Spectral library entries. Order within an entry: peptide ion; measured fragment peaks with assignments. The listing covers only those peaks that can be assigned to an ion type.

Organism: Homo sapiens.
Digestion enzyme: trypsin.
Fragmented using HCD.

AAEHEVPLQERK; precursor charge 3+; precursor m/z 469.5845
1. 110.071 ... 90 immonium H
2. 115.087 ... 26 a2+
3. 129.102 ... 100 y1-H2O+
4. 147.113 ... 24 y1+
5. 385.729 ... 18 y6++
6. 538.223 ... 27 b5+
7. 543.288 ... 17 y4-NH3+
8. 560.315 ... 64 y4+
9. 637.294 ... 55 b6+
10. 673.406 ... 19 y5+
11. 770.449 ... 38 y6+
12. 869.516 ... 6 y7+
13. 998.559 ... 4 y8+
Certainty: very strong

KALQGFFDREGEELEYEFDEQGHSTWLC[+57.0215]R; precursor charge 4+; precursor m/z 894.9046
1. 110.071 ... 74 immonium H
2. 120.080 ... 70 immonium F
3. 136.075 ... 60 immonium Y
4. 175.118 ... 48 y1+
5. 185.127 ... 24 internal-AL
6. 200.138 ... 23 b2+
7. 242.149 ... 16 internal-LQ
8. 245.076 ... 11 internal-DE
9. 295.211 ... 13 b3-H2O+
10. 313.221 ... 22 b3+
11. 335.147 ... 19 y2+
12. 424.254 ... 9 b4-NH3+
13. 448.231 ... 17 y3+
14. 480.227 ... 35 y7++
15. 508.737 ... 19 y8++
16. 563.762 ... 7 y9-H2O++
17. 564.254 ... 12 y9-NH3++
18. 572.766 ... 15 y9++
19. 628.281 ... 19 y10-H2O++
20. 634.310 ... 26 y4+
21. 637.286 ... 24 y10++
22. 694.801 ... 12 y11++
23. 735.357 ... 40 y5+
24. 754.358 ... 17 b13++
25. 768.333 ... 25 y12++
26. 822.388 ... 100 y6+
27. 914.381 ... 17 y14++
28. 956.952 ... 19 b16++
29. 959.445 ... 30 y7+
30. 1016.467 ... 58 y8+
31. 1021.472 ... 32 b17++
32. 1046.114 ... 42 y25+++
33. 1088.800 ... 30 y26+++
34. 1126.492 ... 37 y27+++
35. 1217.037 ... 12 b20++
36. 1273.555 ... 12 y10+
37. 1309.574 ... 22 b22++
38. 1535.662 ... 11 y12+
Certainty: very strong

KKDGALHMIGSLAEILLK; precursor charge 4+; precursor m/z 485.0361
1. 110.071 ... 36 immonium H
2. 129.102 ... 62 b2++
3. 130.086 ... 25 y1-NH3+
4. 147.113 ... 61 y1+
5. 173.092 ... 17 internal-AE-CO
6. 199.180 ... 22 internal-IL-CO
7. 201.087 ... 25 internal-AE
8. 215.139 ... 12 internal-EI-CO
9. 227.175 ... 23 internal-IL
10. 243.134 ... 20 internal-EI
11. 260.196 ... 70 y2+
12. 314.171 ... 29 internal-LAE
13. 356.217 ... 20 internal-EIL
14. 373.280 ... 54 y3+
15. 375.716 ... 30 b7++
16. 441.236 ... 48 b8++
17. 497.778 ... 23 b9++
18. 526.289 ... 36 b10++
19. 560.799 ... 80 b11-H2O++
20. 569.805 ... 100 b11++
21. 615.407 ... 71 y5+
22. 617.343 ... 28 b12-H2O++
23. 626.346 ... 38 b12++
24. 686.443 ... 72 y6+
25. 726.386 ... 16 b14++
26. 750.424 ... 13 b7+
27. 881.466 ... 10 b8+
28. 994.547 ... 4 b9+
29. 1051.575 ... 2 b10+
30. 1120.595 ... 2 b11-H2O+
31. 1138.600 ... 3 b11+
Certainty: very strong

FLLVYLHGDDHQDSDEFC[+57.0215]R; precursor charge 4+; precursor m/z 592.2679
1. 110.071 ... 35 immonium H
2. 120.081 ... 100 immonium F
3. 136.076 ... 19 immonium Y
4. 185.165 ... 19 internal-LV-CO
5. 213.160 ... 11 internal-LV
6. 227.175 ... 6 internal-LL
7. 233.165 ... 36 a2+
8. 261.160 ... 10 b2+
9. 310.115 ... 2 internal-HGD
10. 318.123 ... 1 y2-NH3+
11. 335.150 ... 2 y2+
12. 376.223 ... 6 internal-LVY
13. 414.213 ... 3 internal-YLH
14. 425.141 ... 5 internal-HGDD
15. 482.218 ... 4 y3+
16. 539.871 ... 6 y13+++
17. 597.236 ... 3 y9++
18. 611.260 ... 7 y4+
19. 631.920 ... 4 y15+++
20. 740.773 ... 11 y12++
21. 809.302 ... 24 y13++
22. 813.319 ... 9 y6+
23. 928.346 ... 12 y7+
24. 947.376 ... 11 y15++
25. 1039.383 ... 2 y8-NH3+
26. 1056.405 ... 6 y8+
27. 1193.465 ... 4 y9+
28. 1308.491 ... 1 y10+
29. 1423.515 ... 1 y11+
30. 1480.542 ... 3 y12+
Certainty: very strong

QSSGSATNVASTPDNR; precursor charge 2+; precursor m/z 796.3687
1. 175.119 ... 14 y1+
2. 188.103 ... 14 a2+
3. 216.098 ... 18 b2+
4. 289.161 ... 66 y2+
5. 343.125 ... 8 b4-NH3+
6. 430.156 ... 22 b5-NH3+
7. 501.241 ... 49 y4+
8. 689.321 ... 49 y6+
9. 760.357 ... 100 y7+
10. 787.361 ... 78 precursor-H2O++
11. 815.354 ... 14 b9-NH3+
12. 859.425 ... 24 y8+
13. 973.471 ... 38 y9+
14. 1074.521 ... 47 y10+
15. 1145.555 ... 31 y11+
16. 1289.622 ... 18 y13+
17. 1376.648 ... 36 y14+
Certainty: very strong